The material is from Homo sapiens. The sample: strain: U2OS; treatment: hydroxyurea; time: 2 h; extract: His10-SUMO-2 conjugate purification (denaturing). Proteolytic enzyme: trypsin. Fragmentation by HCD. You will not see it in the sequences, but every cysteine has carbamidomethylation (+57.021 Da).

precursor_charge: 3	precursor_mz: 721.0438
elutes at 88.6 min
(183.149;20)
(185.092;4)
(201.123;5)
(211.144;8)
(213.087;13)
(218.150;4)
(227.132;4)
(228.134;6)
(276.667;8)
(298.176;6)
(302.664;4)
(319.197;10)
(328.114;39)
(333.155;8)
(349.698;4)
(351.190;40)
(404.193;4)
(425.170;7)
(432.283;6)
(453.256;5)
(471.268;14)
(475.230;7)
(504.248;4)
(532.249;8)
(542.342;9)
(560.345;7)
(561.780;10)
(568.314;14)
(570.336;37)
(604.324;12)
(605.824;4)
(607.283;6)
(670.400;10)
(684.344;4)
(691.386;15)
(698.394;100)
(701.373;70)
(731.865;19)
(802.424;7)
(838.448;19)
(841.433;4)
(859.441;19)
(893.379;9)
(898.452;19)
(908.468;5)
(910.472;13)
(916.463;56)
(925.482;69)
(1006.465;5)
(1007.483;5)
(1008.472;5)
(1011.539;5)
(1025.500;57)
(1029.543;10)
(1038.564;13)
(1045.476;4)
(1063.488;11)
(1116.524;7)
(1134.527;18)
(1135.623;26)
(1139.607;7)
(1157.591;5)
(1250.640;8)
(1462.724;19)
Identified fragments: PI-CO internal (183.149), PD-CO internal (185.092), y2-NH3 (201.123), PI internal (211.144), PD internal (213.087), y2 (218.150), b4-H2O(2+) (227.132), VQ internal (228.134), b5-H2O(2+) (276.667), PIS internal (298.176), y3 (319.197), PDD internal (328.114), b6(2+) (349.698), PDDP internal (425.170), y4 (432.283), b4-H2O (453.256), b4 (471.268), b9-H2O(2+) (504.248), a5 (542.342), y5 (560.345), b10(2+) (561.780), y10(2+) (568.314), b5 (570.336), a6 (670.400), y6 (691.386), b6 (698.394), y13(2+) (731.865), y7 (838.448), b8 (910.472), y8 (925.482), b9-H2O (1007.483), b9-NH3 (1008.472), b9 (1025.500), y9 (1038.564), y10 (1135.623), y11 (1250.640), y13 (1462.724)
Plausible peptides:
1. RNVTVQPDDPISFMQLTAK picked at isotope +1 [probable, 90%]
Modifications: none
Measured neutral mass: 2160.110 Da (M+1 peak)
Order taken from the database: R1-T4, P7-D8, A18-K19